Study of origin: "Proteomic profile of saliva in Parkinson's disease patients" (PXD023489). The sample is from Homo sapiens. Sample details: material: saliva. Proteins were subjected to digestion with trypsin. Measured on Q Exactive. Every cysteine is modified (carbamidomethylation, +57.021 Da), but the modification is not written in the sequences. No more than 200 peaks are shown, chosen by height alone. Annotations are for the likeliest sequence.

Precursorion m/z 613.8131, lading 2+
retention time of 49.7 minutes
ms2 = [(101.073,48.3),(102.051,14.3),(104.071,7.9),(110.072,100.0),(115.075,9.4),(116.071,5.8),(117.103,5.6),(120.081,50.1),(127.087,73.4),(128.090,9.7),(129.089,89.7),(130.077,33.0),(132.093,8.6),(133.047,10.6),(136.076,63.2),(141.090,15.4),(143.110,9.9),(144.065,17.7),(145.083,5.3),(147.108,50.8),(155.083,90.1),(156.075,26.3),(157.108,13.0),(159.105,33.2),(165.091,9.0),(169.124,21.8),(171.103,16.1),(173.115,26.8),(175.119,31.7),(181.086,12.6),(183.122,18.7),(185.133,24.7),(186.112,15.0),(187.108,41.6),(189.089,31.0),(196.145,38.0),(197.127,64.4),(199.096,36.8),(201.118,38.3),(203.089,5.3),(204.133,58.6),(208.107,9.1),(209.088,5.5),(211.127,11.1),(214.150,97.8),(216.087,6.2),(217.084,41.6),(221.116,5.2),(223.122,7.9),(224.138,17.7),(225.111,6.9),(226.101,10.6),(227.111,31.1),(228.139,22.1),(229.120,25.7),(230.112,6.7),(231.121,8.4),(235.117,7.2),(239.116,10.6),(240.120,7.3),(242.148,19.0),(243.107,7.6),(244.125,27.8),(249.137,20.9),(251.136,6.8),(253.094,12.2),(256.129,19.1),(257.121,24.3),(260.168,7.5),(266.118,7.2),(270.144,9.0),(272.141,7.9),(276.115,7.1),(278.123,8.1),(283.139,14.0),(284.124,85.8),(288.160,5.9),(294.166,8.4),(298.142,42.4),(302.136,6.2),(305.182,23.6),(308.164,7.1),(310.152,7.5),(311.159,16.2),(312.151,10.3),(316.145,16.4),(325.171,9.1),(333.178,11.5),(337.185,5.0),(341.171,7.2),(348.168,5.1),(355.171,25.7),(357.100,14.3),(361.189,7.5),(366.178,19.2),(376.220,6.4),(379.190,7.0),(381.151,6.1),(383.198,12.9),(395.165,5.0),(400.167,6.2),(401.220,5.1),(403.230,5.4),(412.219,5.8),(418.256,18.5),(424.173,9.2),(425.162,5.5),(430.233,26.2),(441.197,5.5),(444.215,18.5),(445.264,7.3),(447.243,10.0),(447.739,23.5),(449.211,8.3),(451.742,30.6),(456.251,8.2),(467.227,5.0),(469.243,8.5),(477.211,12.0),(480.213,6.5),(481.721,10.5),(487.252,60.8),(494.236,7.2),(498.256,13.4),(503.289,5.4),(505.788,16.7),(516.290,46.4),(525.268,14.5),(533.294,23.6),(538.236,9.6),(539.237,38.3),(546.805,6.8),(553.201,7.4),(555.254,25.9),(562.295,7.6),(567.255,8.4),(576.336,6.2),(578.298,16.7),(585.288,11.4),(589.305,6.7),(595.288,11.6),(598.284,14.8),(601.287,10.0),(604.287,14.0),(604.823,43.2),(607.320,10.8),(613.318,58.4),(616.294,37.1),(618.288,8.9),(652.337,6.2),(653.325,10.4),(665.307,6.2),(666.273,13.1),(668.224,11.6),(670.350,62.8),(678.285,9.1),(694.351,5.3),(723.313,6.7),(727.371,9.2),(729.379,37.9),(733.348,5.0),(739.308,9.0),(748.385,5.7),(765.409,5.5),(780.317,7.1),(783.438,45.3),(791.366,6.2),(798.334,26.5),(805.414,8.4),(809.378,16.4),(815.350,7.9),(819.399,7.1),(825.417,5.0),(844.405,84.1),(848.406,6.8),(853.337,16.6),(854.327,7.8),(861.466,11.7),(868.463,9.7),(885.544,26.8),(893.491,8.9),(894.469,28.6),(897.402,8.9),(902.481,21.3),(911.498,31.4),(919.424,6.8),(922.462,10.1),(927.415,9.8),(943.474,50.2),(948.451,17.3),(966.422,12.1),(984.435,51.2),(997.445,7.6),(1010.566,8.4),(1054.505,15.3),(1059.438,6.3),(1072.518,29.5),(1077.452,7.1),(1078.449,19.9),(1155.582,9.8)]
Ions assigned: y2 +GK = 204.133, y3 +E = 333.178, y4 +P = 430.233, y5 +G = 487.252, y6 +E = 616.294, y7 +L = 729.379, b2 +VP = 197.127, b5 +DVS = 498.256, y2-NH3 = 187.108, y4-H2O = 412.219, y5-H2O = 469.243, y6-H2O = 598.284
Top hit: VPDVSLEGPEGK
Reliability: leaning, 80%
Could also be: n/a
Neutral mass: 1225.612 Da